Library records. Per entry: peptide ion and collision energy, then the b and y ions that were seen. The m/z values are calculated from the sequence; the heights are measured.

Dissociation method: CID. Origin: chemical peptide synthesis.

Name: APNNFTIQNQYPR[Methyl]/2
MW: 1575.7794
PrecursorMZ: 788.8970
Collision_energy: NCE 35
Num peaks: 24
283.14 30 b3
286.19 330 y2
397.18 120 b4
449.25 300 y3
517.27 50 y8^2
544.25 280 b5
577.31 180 y4
590.81 40 y9^2
645.30 50 b6
647.83 70 y10^2
691.35 440 y5
753.38 579 y12^2
758.38 589 b7
819.41 919 y6
886.44 80 b8
932.49 390 y7
1000.48 50 b9
1033.54 999 y8
1128.54 60 b10
1180.61 290 y9
1291.61 160 b11
1294.65 100 y10
1388.66 60 b12
1408.70 70 y11

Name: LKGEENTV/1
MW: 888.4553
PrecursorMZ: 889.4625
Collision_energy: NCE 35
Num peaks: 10
299.21 10 b3
333.18 30 y3
428.25 160 b4
462.22 30 y4
557.29 310 b5
591.26 30 y5
648.28 160 y6
671.34 549 b6
772.38 999 b7
776.38 150 y7

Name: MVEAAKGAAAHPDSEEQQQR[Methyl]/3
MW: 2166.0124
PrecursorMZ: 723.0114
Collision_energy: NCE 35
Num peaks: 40
231.12 90 b2
344.18 10 b7^2
360.16 70 b3
431.20 50 b4
445.25 70 y3
450.73 10 b10^2
459.72 30 y7^2
502.23 100 b5
519.26 210 b11^2
565.76 829 y9^2
573.31 140 y4
625.30 390 b13^2
630.33 70 b6
634.29 180 y10^2
668.82 20 b14^2
669.81 90 y11^2
687.35 70 b7
702.35 210 y5
705.32 300 y12^2
740.84 60 y13^2
758.39 50 b8
769.35 849 y14^2
797.86 50 b16^2
829.42 30 b9
831.40 80 y6
833.40 470 y15^2
861.89 100 b17^2
868.92 420 y16^2
900.46 260 b10
904.44 390 y17^2
918.43 330 y7
925.92 20 b18^2
968.96 869 y18^2
989.95 20 b19^2
1018.49 80 y19^2
1033.45 130 y8
1037.52 679 b11
1130.51 999 y9
1267.57 50 y10
1338.60 30 y11

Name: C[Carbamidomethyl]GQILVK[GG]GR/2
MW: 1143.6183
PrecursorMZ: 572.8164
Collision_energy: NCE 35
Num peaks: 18
175.12 30 y1
218.06 60 b2
232.14 300 y2
343.72 20 y5^2
346.12 539 b3
400.26 20 y6^2
457.25 80 b7^2
459.20 450 b4
464.29 90 y7^2
474.28 849 y3
485.76 20 b8^2
492.80 30 y8^2
671.35 280 b6
686.43 999 y5
799.51 470 y6
913.49 210 b7
927.57 60 y7
970.51 40 b8